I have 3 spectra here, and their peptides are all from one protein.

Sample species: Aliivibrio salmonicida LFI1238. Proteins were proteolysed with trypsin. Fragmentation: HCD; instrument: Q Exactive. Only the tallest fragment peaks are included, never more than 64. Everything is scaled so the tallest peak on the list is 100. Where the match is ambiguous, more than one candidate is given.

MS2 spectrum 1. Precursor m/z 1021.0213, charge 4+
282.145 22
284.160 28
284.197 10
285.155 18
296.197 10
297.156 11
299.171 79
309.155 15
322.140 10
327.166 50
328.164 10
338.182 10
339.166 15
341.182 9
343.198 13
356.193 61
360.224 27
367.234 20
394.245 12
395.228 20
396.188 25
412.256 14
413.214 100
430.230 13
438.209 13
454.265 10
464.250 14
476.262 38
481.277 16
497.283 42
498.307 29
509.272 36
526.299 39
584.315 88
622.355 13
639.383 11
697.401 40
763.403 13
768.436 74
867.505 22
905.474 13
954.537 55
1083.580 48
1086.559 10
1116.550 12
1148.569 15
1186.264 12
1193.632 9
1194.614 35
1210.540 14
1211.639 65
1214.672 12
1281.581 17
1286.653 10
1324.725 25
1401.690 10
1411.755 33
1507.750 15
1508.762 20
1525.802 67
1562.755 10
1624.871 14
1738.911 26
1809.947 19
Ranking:
  NIQGIISTLQAQSEKANDNM[+15.9949]VANVNSIQESVALSHNVK (secure)
Assigned peaks: 413.214 [b4], 584.315 [y5], 299.171 [IQG internal], 768.436 [y7], 1525.802 [y14], 1211.639 [y11], 356.193 [b3], 954.537 [y9], 1083.580 [y10], 497.283 [y4], 697.401 [y6], 526.299 [b5], 509.272 [y14 3+], 1194.614 [y11-NH3], 1411.755 [y13], 498.307 [a5], 360.224 [y3], 1738.911 [y16], 396.188 [b4-NH3], 1324.725 [y12], 867.505 [y8], 1508.762 [y14-NH3], 1809.947 [y17], 285.155 [VAN internal], 339.166 [b3-NH3], 412.256 [IQGI internal], 1624.871 [y15], 905.474 [y17 2+], 763.403 [y14 2+], 622.355 [b6-NH3], 343.198 [y3-NH3], 438.209 [SHNV internal], 430.230 [STLQ internal], 639.383 [b6], 338.182 [b3-H2O], 328.164 [QAQ internal], 1562.755 [y29-NH3 2+], 284.197 [GII internal], 1193.632 [y11-H2O]

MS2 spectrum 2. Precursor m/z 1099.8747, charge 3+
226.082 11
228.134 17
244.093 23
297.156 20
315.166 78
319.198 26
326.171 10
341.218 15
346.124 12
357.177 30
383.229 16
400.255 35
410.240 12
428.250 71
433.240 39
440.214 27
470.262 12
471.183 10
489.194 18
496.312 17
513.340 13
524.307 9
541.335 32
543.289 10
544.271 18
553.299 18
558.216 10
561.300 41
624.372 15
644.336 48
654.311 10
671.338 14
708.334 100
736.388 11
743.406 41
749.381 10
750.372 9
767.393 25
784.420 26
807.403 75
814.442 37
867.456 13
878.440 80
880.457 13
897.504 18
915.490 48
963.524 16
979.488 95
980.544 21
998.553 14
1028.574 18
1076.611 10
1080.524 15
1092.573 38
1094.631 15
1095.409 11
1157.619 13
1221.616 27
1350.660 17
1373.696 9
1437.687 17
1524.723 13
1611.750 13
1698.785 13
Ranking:
  LSNLINELTISADNTSSSSEELTAVM[+15.9949]QNTAK (secure)
Assigned peaks: 708.334 [y6], 979.488 [y9], 878.440 [y8], 315.166 [b3], 807.403 [y7], 428.250 [b4], 915.490 [y9-CH4SO], 644.336 [y6-CH4SO], 743.406 [y7-CH4SO], 561.300 [y5], 433.240 [y4], 1092.573 [y10], 814.442 [y8-CH4SO], 400.255 [a4], 541.335 [b5], 357.177 [INE internal], 1221.616 [y11], 319.198 [y3], 784.420 [b7], 767.393 [b7-NH3], 244.093 [NE internal], 980.544 [b9-H2O], 297.156 [b3-H2O], 1028.574 [y10-CH4SO], 544.271 [y5-NH3], 897.504 [b8], 228.134 [NL internal], 1437.687 [y13], 1350.660 [y12], 341.218 [NLI internal], 998.553 [b9], 1157.619 [y11-CH4SO], 513.340 [a5], 1524.723 [y14], 1611.750 [y15], 1698.785 [y16], 410.240 [b4-H2O], 470.262 [LINE internal], 346.124 [SEE internal], 226.082 [NE-H2O internal], 543.289 [y5-H2O], 1373.696 [y13-CH4SO], 524.307 [b5-NH3]

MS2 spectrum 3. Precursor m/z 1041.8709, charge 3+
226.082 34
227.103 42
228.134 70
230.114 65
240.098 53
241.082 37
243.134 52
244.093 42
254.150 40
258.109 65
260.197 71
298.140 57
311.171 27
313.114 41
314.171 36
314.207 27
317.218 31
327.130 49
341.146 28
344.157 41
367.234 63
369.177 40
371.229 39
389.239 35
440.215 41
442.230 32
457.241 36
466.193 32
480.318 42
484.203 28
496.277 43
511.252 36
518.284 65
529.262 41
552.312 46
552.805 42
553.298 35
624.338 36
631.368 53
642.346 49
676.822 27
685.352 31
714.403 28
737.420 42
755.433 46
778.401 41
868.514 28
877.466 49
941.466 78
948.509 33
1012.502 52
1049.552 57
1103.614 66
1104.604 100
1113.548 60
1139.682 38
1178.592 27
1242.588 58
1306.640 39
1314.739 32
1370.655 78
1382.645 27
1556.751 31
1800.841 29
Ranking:
  ALEQSILLTQNINESVQETAYM[+15.9949]IEELK (probable)
Assigned peaks: 1370.655 [y11], 941.466 [y7], 260.197 [y2], 518.284 [y4], 1113.548 [y9], 1242.588 [y10], 1049.552 [y9-CH4SO], 631.368 [y5], 1012.502 [y8], 877.466 [y7-CH4SO], 642.346 [b6], 755.433 [b7], 737.420 [b7-H2O], 778.401 [y6], 344.157 [TQN internal], 529.262 [b5], 371.229 [y3-H2O], 624.338 [b6-H2O], 457.241 [LTQN internal], 314.171 [b3], 511.252 [b5-H2O], 389.239 [y3], 948.509 [y8-CH4SO], 442.230 [b4], 1556.751 [y13], 714.403 [y6-CH4SO], 868.514 [b8], 676.822 [y11-H2O 2+], 314.207 [SIL internal], 1178.592 [y10-CH4SO]

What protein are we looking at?
Methyl-accepting chemotaxis protein (VSAL_II0170, B6EQF2).

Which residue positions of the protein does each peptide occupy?
LSNLINELTISADNTSSSSEELTAVMQNTAK (260-290), ALEQSILLTQNINESVQETAYMIEELK (340-366), NIQGIISTLQAQSEKANDNMVANVNSIQESVALSHNVK (427-464).

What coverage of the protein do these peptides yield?
Out of 543 residues, 96; that is 18%.